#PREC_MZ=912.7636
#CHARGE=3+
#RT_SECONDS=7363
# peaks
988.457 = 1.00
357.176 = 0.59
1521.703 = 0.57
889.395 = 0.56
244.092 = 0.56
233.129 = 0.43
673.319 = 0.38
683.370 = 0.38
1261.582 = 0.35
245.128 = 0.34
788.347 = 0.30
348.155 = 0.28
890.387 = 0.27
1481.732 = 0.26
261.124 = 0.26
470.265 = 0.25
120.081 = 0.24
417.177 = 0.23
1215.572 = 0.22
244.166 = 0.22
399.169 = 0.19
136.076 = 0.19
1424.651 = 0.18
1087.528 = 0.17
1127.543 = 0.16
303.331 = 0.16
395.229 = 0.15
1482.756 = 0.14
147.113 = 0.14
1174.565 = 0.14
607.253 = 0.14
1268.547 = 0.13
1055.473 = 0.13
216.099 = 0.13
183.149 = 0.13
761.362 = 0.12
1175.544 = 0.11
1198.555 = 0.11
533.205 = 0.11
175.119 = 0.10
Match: NEIINVGMDSAAPYSSVVTDYDFTK (firm)
Modified residues: none | Calculated mass: 2735.2636 Da | Mass error: +2.0 ppm | Matched intensity: 74% | Bonds covered: 15 of 24 | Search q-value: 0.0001 | Precursor neutral mass: 2735.269 Da | Stretches of unproven order: N1-E2, N5-V6, G7-A12, Y21-D22, F23-T24
Explained peaks:
- 120.081: imm(F)
- 136.076: imm(Y)
- 147.113: y1+
- 216.099: a2+
- 233.129: internal PY-CO
- 244.092: b2+
- 261.124: internal PY
- 348.155: internal PYS
- 357.176: b3+
- 395.229: y3+
- 470.265: b4+
- 673.319: y5+
- 683.370: b6+
- 761.362: y13++
- 788.347: y6+
- 889.395: y7+
- 988.457: y8+
- 1055.473: b10-H2O+
- 1087.528: y9+
- 1174.565: y10+
- 1198.555: b12-NH3+
- 1215.572: b12+
- 1261.582: y11+
- 1424.651: y12+
- 1521.703: y13+

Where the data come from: Protease: trypsin. Fragmentation technique: HCD.